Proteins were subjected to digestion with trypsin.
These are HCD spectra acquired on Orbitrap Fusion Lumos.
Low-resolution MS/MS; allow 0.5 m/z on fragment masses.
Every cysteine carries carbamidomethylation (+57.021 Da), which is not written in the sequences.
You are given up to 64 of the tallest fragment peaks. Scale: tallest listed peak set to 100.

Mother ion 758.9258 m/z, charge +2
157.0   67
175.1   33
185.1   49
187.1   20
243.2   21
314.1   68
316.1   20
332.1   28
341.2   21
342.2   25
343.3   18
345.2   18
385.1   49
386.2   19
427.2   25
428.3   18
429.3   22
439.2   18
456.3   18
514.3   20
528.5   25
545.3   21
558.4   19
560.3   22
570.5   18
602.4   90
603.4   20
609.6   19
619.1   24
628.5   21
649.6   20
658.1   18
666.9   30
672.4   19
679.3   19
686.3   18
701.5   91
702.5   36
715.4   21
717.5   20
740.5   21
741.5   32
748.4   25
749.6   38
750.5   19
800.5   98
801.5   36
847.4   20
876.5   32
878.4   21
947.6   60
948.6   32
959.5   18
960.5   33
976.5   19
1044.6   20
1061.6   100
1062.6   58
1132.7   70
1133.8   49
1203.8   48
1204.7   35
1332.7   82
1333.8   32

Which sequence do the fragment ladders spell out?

The precursor m/z of 758.9258 at charge 2+ translates to a neutral mass of 1515.837 Da.

y ladder, starting at 19.018 for water plus a proton, read from the C-terminus:
y1 175.1: +156.1 = R
y? 545.3: +370.2 = a gap of unknown composition
y? 602.4: +57.1 = G
y? 701.5: +99.1 = V
y? 800.5: +99.0 = V
y? 947.6: +147.1 = F
y? 1061.6: +114.0 = N
y? 1132.7: +71.1 = A
y? 1203.8: +71.1 = A
y? 1332.7: +128.9 = E
From the final y ion to the full peptide (MH+): 184.1 = a gap that could be A + L/I, or P + S

From a start of one proton (1.007), the b ions read from the N-terminal end:
b2 185.1: +184.1 = a gap that could be A + L/I, or P + S
b3 314.1: +129.0 = E
b4 385.1: +71.0 = A
b5 456.3: +71.2 = A
b7 717.5: +261.2 = a gap that could be C(+57.02) + T, or F + N, or M(+15.99) + N

From these steps alone: <184.1>EAANFVVG<370.2>R.

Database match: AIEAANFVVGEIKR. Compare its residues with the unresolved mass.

The gap of 184.1 is AI, calculated 184.121.
The gap of 370.2 is EIK, calculated 370.222.
The peptide's calculated mass is 1515.841 Da.

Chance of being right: 0.99
Matched peaks: 175.1 y1, 545.3 y4, 602.4 y5, 701.5 y6, 800.5 y7, 947.6 y8, 1061.6 y9, 1132.7 y10, 1203.8 y11, 1332.7 y12, 666.9 y12²⁺, 185.1 b2, 314.1 b3, 385.1 b4, 456.3 b5, 717.5 b7, 1044.6 y9-NH3, 439.2 b5-NH3, 603.4 y5 M+1, 702.5 y6 M+1, 801.5 y7 M+1, 948.6 y8 M+1, 1062.6 y9 M+1, 1133.8 y10 M+1, 1204.7 y11 M+1, 1333.8 y12 M+1